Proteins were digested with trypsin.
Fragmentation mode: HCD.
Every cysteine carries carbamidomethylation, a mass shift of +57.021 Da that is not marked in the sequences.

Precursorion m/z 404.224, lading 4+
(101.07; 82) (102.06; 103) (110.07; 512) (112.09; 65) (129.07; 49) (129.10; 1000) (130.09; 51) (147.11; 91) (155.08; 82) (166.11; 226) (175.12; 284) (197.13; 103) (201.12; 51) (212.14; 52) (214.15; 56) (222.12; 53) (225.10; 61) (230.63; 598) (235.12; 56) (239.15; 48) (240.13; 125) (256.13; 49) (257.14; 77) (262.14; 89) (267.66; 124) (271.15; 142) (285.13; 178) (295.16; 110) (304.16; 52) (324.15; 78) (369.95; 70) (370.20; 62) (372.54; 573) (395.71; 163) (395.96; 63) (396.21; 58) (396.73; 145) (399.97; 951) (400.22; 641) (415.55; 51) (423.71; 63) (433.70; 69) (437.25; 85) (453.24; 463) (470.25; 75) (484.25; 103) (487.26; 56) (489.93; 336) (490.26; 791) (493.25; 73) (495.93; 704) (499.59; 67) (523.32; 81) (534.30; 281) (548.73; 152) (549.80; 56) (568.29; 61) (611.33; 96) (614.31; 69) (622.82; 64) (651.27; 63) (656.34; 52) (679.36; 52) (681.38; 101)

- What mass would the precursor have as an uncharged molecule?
  The neutral mass is 1612.867 Da, from (m/z − 1.00728) × 4.

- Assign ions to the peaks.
  101.07 Imm-Q, 102.06 Imm-E, 112.09 Imm-R-NH3, 166.11 y2++, 175.12 y1, 222.12 y3-NH3++, 230.63 y3++, 239.15 b2-H2O, 240.13 b2-NH3, 295.16 y4++, 372.54 y8+++, 399.97 p-NH3++++, 400.22 p-NH3++++ M+1, 415.55 y9+++, 423.71 y6++, 453.24 y10+++, 495.93 y11+++, 614.31 y9-NH3++, 622.82 y9++, 679.36 y10++

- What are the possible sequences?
  KQLELRQEEERR
Probability: 0.99

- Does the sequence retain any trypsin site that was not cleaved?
  Cleavage was missed after K1, R6 and R11, for a total of 3.